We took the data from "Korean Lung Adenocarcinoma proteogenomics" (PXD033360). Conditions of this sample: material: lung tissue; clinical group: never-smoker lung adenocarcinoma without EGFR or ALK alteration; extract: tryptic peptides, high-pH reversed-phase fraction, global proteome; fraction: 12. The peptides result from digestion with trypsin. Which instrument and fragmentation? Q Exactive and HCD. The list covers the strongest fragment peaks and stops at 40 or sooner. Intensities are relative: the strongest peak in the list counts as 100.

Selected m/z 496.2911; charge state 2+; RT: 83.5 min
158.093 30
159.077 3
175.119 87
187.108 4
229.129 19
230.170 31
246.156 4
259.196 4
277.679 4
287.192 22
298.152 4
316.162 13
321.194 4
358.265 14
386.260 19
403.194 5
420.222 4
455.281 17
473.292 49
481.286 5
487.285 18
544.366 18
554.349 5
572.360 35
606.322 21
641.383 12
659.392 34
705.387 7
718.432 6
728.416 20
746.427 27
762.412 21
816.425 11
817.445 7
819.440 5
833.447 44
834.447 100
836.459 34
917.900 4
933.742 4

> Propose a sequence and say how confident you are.
(tmt)-GVSVSSAR
Confidence: 99%
Also possible: -

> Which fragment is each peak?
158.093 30 y1-NH3
159.077 3 SA internal
175.119 87 y1
187.108 4 VS internal
229.129 19 y2-NH3
230.170 31 whole tag
246.156 4 y2
259.196 4 a1
277.679 4 none
287.192 22 b1
298.152 4 none
316.162 13 y3-NH3
321.194 4 none
358.265 14 a2
386.260 19 b2
403.194 5 y4-NH3
420.222 4 y4
455.281 17 b3-H2O
473.292 49 b3
481.286 5 none
487.285 18 precursor-H2O^2
544.366 18 a4
554.349 5 b4-H2O
572.360 35 b4
606.322 21 y6
641.383 12 b5-H2O
659.392 34 b5
705.387 7 y7
718.432 6 a6
728.416 20 b6-H2O
746.427 27 b6
762.412 21 none
816.425 11 none
817.445 7 none
819.440 5 none
833.447 44 none
834.447 100 none
836.459 34 none
917.900 4 none
933.742 4 none

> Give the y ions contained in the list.
y1, y2, y4, y6 and y7.

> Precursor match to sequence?
The calculated value is m/z 496.2903, and the resulting error is +1.6 ppm.